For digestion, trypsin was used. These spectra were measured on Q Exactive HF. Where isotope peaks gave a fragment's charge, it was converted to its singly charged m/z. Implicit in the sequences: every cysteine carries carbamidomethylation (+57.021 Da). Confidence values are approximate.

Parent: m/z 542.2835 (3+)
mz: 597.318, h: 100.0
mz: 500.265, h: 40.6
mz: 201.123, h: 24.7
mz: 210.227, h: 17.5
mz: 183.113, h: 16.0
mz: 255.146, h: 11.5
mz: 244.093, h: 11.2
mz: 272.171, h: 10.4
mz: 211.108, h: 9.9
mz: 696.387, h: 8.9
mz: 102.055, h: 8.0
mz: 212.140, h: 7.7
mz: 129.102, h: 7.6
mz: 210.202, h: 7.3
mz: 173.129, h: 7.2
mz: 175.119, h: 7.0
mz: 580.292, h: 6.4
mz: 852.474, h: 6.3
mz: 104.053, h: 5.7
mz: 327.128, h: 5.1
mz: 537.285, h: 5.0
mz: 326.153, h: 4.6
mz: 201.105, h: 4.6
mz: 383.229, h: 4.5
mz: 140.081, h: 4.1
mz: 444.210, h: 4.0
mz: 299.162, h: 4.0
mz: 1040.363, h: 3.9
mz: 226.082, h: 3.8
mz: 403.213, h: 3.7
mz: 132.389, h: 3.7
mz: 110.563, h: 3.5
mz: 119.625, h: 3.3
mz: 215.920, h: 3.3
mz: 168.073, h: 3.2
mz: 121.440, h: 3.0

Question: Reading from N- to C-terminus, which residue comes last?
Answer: It is arginine (R).

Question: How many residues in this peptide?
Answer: Peptide length = 15 residues.

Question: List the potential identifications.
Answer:
1. EVSLNETGVVPPMPR, probability 99%

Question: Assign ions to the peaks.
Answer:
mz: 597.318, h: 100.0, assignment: y5
mz: 500.265, h: 40.6, assignment: y4
mz: 201.123, h: 24.7, assignment: a2
mz: 210.227, h: 17.5, assignment: ?
mz: 183.113, h: 16.0, assignment: ?
mz: 255.146, h: 11.5, assignment: y2-NH3
mz: 244.093, h: 11.2, assignment: NE internal
mz: 272.171, h: 10.4, assignment: y2
mz: 211.108, h: 9.9, assignment: b2-H2O
mz: 696.387, h: 8.9, assignment: y6
mz: 102.055, h: 8.0, assignment: a1
mz: 212.140, h: 7.7, assignment: ?
mz: 129.102, h: 7.6, assignment: ?
mz: 210.202, h: 7.3, assignment: ?
mz: 173.129, h: 7.2, assignment: ?
mz: 175.119, h: 7.0, assignment: y1
mz: 580.292, h: 6.4, assignment: y5-NH3
mz: 852.474, h: 6.3, assignment: y8
mz: 104.053, h: 5.7, assignment: M immonium
mz: 327.128, h: 5.1, assignment: ?
mz: 537.285, h: 5.0, assignment: ?
mz: 326.153, h: 4.6, assignment: PPM internal
mz: 201.105, h: 4.6, assignment: ?
mz: 383.229, h: 4.5, assignment: ?
mz: 140.081, h: 4.1, assignment: ?
mz: 444.210, h: 4.0, assignment: SLNE internal
mz: 299.162, h: 4.0, assignment: y5²⁺
mz: 1040.363, h: 3.9, assignment: ?
mz: 226.082, h: 3.8, assignment: NE-H2O internal
mz: 403.213, h: 3.7, assignment: y3
mz: 132.389, h: 3.7, assignment: ?
mz: 110.563, h: 3.5, assignment: ?
mz: 119.625, h: 3.3, assignment: ?
mz: 215.920, h: 3.3, assignment: ?
mz: 168.073, h: 3.2, assignment: ?
mz: 121.440, h: 3.0, assignment: ?